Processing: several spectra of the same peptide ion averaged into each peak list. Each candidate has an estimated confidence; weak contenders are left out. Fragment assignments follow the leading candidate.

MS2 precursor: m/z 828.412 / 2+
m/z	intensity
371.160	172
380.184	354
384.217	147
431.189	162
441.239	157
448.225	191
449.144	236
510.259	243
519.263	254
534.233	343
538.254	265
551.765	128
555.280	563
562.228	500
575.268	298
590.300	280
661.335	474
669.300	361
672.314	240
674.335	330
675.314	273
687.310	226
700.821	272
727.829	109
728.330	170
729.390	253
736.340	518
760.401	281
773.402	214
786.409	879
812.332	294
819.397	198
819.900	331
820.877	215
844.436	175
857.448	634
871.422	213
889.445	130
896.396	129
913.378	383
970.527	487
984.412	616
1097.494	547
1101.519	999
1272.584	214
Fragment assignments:
371.160	AQGN internal
384.217	b4
441.239	b5
448.225	y3
519.263	y4
538.254	b6-17
555.280	b6
590.300	y5
661.335	y6
700.821	y13^2
727.829	y14-17^2
728.330	y14-17^2+i
736.340	y14^2
760.401	y7
819.397	precursor-18^2
819.900	precursor-18^2+i
889.445	y8
896.396	b9
1101.519	y10
1272.584	y12
What it could be:
1. AIAQGNPDEVAAALC(cam)R [99%]
Elemental formula: C68H114N22O24S; Intensity explained: 40%; Bond coverage: 11 of 15

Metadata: Organism(s): Zea mays. Which fragmentation method? CID.